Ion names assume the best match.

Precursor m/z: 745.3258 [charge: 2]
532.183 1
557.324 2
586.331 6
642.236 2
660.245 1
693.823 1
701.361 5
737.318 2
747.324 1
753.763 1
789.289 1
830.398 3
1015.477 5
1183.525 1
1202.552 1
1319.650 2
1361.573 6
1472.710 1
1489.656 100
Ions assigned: y5 = 586.331, y6 +D = 701.361, y7 +E = 830.398, y9 +GQ = 1015.477, y12 +C[Carbamidomethyl]GQ[Deamidated] = 1361.573, b6 = 532.183, b7 +Q = 660.245, b8 +E = 789.289, y11-H2O = 1183.525, b7-H2O = 642.236
Top candidate: GAC[Carbamidomethyl]GQ[Deamidated]GQEDPNSLR - probable, 85% / other - unlikely, 15%
Modified residues: carbamidomethylation on C3 and deamidation on Q5
Calculated monoisotopic mass: 1488.6263 Da
Mass error: +7.2 ppm
Intensity explained: 22%
Cleavages seen: 6 of 13
Organism: Homo sapiens
Measured neutral mass: 1488.637 Da
Order taken from the database: G1-A2, C3-Q5, P10-R14

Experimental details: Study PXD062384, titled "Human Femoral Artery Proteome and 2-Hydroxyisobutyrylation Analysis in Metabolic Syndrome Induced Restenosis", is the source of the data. Source species: Homo sapiens. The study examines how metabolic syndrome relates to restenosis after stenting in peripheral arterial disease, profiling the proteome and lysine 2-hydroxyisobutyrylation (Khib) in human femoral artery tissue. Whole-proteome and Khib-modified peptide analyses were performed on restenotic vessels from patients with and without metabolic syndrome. Digestion protease: trypsin. Acquisition was done on timsTOF Pro. The software merged each recognised isotope cluster into one peak at charge 1.